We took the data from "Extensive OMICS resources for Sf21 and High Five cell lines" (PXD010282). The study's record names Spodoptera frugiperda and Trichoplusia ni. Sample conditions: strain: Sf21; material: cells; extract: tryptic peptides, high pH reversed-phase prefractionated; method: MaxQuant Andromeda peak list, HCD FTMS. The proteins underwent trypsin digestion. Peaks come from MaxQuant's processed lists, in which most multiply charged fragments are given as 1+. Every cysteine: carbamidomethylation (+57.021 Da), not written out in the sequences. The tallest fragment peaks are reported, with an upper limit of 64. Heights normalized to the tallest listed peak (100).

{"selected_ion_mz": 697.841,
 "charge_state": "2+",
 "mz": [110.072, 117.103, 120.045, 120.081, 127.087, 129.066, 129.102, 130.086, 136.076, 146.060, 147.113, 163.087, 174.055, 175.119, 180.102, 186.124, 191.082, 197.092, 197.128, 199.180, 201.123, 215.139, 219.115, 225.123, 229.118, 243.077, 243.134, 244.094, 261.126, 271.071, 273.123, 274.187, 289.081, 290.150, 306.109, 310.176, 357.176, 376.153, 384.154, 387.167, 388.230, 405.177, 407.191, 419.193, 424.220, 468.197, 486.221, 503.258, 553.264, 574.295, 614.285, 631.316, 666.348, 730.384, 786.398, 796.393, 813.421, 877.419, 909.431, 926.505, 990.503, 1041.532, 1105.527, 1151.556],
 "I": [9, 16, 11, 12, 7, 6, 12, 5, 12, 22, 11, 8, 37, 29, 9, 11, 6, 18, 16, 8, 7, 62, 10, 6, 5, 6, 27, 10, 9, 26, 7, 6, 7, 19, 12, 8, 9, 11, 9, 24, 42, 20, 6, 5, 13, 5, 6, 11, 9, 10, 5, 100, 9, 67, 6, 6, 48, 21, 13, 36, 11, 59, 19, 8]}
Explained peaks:
y1 +R 175.119
y2 +V 274.187
y3 +N 388.230
y4 +D 503.258
y5 +A 574.295
y6 +G 631.316
y7 +V 730.384
y8 +M(+15.99) 877.419
y9 +L 990.503
y10 +D 1105.527
y10++ 553.264
b2 +VW(+3.99) 290.150
b3 +D 405.177
y6-NH3 614.285
y8-CH4SO 813.421
y9-CH4SO 926.505
y10-CH4SO 1041.532
b3-H2O 387.167
int GAD 244.094
int DLM(+15.99) 376.153
int W(+3.99)DL 419.193
Proposed sequence: VW(+3.99)DLM(+15.99)VGADNVR
Confidence: 85%
Lower-ranked matches: something unlisted (prob. 15%)
PTMs: oxidation to kynurenine on W2 and oxidation on M5; Chemical formula: C59H95N17O20S